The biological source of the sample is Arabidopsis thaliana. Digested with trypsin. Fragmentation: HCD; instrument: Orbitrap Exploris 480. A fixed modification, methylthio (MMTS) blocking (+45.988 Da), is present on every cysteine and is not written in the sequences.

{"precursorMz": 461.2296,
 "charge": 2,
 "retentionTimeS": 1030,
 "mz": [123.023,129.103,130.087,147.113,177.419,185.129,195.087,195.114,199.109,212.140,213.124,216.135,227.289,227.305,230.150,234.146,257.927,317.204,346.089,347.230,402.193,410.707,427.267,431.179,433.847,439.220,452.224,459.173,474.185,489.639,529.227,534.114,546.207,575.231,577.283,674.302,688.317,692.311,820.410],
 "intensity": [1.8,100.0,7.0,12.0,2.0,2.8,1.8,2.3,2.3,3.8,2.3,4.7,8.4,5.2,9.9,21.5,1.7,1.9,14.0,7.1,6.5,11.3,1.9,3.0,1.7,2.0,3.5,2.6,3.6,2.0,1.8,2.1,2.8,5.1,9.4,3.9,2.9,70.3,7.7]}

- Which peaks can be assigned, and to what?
  y1 (147.113); y2 (234.146); y3 (347.230); y5 (577.283); y6 (692.311); y7 (820.410); y7++ (410.707); b2 (230.150); b5 (575.231); b6 (688.317); y1-H2O (129.103); y1-NH3 (130.087); y2-H2O (216.135); y6-H2O (674.302); y7-NH3++ (402.193); b2-H2O (212.140); b2-NH3 (213.124); precursor-H2O++ (452.224); internal DDD (346.089); internal DDLS (431.179); internal DDDL (459.173); internal KDDD (474.185)

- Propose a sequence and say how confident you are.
  TKDDDLSK (99%)

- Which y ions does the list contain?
  y1, y2, y3, y5, y6 and y7.

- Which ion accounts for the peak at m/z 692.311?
  You are looking at y6 at m/z 692.311, which corresponds to the last 6 residues (DDDLSK), charge 1+.